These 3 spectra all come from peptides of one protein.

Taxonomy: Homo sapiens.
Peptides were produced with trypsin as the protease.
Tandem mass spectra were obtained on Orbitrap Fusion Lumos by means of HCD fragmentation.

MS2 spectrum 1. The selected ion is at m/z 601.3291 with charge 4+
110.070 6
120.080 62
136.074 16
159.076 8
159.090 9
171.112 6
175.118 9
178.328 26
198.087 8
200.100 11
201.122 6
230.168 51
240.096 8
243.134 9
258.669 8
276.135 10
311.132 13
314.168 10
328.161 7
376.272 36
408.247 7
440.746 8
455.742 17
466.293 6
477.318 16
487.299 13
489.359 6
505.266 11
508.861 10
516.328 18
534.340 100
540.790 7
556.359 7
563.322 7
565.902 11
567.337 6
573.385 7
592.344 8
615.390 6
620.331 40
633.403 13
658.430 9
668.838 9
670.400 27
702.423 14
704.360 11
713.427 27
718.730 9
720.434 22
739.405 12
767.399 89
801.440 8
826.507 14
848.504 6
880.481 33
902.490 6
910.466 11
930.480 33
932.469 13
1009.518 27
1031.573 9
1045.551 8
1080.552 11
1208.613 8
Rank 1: (+229.16)-WFGFLEAQQAFQSVGTK(+229.16) (0.99)
Ion assignments:
120.080  Imm-F
159.076  internal-GT
159.090  Imm-W
200.100  internal-AQ
230.168  intact tag
258.669  y3-H2O++
314.168  internal-LEA
376.272  y1+
477.318  y2+
516.328  y3-H2O+
534.340  y3+
592.344  a3+
615.390  y4-H2O+
620.331  b3+
633.403  y4+
702.423  y5-H2O+
720.434  y5+
739.405  a4+
767.399  b4+
848.504  y6+
880.481  b5+
1009.518  b6+
1080.552  b7+
1208.613  b8+

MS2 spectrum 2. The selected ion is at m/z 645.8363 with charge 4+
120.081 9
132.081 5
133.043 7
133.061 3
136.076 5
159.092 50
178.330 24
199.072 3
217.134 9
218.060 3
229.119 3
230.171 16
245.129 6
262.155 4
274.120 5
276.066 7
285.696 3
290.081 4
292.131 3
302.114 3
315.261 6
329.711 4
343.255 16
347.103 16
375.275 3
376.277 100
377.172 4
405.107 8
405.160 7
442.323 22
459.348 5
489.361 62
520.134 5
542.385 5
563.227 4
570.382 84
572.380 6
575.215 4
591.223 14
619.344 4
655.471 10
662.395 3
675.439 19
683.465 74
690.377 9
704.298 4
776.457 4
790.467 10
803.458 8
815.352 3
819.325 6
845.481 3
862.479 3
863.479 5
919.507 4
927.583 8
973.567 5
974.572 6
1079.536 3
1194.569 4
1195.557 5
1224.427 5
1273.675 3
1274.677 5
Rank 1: (+229.16)-IVQIPFC(+57.02)GEIDC(+57.02)EDWIK(+229.16) (0.99)
Ion assignments:
120.081  Imm-F
133.043  Imm-C(cam)
159.092  Imm-W
217.134  internal-PF-CO
218.060  internal-C(+57.02)G
229.119  internal-ID
230.171  intact tag
245.129  internal-PF
274.120  internal-DW-CO
276.066  internal-DC(+57.02)
290.081  internal-C(+57.02)E
302.114  internal-DW
315.261  a1+
329.711  y3-NH3++
343.255  b1+
347.103  internal-C(+57.02)GE
376.277  y1+
405.107  internal-DC(+57.02)E
405.160  internal-PFC(+57.02)
442.323  b2+
489.361  y2+
520.134  internal-DC(+57.02)ED
542.385  a3+
570.382  b3+
591.223  internal-PFC(+57.02)GE
655.471  a4+
675.439  y3+
683.465  b4+
790.467  y4+
919.507  y5+
927.583  b6+
1079.536  y6+
1194.569  y7+
1273.675  b9+
1274.677  b9+ M+1

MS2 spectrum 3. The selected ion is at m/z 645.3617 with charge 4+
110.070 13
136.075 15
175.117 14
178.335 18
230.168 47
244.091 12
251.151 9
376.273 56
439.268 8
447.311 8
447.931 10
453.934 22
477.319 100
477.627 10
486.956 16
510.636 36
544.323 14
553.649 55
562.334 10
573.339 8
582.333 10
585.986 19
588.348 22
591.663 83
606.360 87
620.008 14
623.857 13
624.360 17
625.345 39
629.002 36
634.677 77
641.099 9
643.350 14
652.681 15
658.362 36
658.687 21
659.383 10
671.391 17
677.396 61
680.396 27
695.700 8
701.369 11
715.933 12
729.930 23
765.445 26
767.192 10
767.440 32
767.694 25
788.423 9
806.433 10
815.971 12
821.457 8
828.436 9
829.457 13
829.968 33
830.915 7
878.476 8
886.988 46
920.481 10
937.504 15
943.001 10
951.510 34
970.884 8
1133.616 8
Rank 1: (+229.16)-RDTGEK(+229.16)LTVAENEAETK(+229.16) (0.98)
Ion assignments:
230.168  intact tag
244.091  internal-EN
251.151  b2++
376.273  y1+
453.934  b8+++
477.319  y2+
486.956  b9+++
510.636  b10+++
544.323  internal-GEK(+229.16)
553.649  b11+++
588.348  y3-H2O+
591.663  b12+++
606.360  y3+
634.677  b13+++
641.099  p-NH3++++
658.362  b14+++
659.383  y4-H2O+
671.391  b8-H2O++
677.396  y4+
680.396  b8++
701.369  b15+++
729.930  b9++
765.445  b10++
788.423  y5-H2O+
806.433  y5+
821.457  b11-NH3++
829.968  b11++
878.476  b12-NH3++
886.988  b12++
920.481  y6+
943.001  b13-NH3++
951.510  b13++

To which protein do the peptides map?
Bifunctional glutamate/proline--tRNA ligase (EPRS1, P07814).